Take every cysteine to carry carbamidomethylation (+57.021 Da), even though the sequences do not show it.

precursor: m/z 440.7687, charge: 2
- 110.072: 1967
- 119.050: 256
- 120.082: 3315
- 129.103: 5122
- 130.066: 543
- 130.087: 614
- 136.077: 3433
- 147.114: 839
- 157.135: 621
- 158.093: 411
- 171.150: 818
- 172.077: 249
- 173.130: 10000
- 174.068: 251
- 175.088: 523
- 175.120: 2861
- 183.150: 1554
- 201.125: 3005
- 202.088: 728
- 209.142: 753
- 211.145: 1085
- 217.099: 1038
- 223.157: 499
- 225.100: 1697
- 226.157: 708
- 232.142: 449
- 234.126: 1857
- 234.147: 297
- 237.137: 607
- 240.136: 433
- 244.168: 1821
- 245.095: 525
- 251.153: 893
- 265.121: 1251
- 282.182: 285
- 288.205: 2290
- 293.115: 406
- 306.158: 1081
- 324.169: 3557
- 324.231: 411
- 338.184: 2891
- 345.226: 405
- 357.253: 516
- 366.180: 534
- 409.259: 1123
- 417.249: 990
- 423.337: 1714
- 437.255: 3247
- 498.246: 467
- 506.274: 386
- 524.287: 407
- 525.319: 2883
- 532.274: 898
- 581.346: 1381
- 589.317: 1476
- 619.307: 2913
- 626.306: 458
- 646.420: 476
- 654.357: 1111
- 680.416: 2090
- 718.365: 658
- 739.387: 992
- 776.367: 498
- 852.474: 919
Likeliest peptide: SLVSHIPK (almost certain)
Chemical formula: C40H69N11O11
Error: +5.7 ppm
Cleavages seen: 5 of 7
Order not shown by the fragments: S1-L2, S4-H5
Marked peaks:
110.072: imm(H)
129.103: y1-18
130.087: y1-17
147.114: y1
173.130: a2
201.125: b2
226.157: y2-18
244.168: y2
282.182: b3-18
306.158: int. VSH-18
324.169: int. VSH
338.184: int. SHI
357.253: y3
437.255: int. LVSH
506.274: b5-18
524.287: b5
581.346: y5
680.416: y6

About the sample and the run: Organism of origin: Homo sapiens. The proteins were cleaved with trypsin. The fragments were produced by HCD.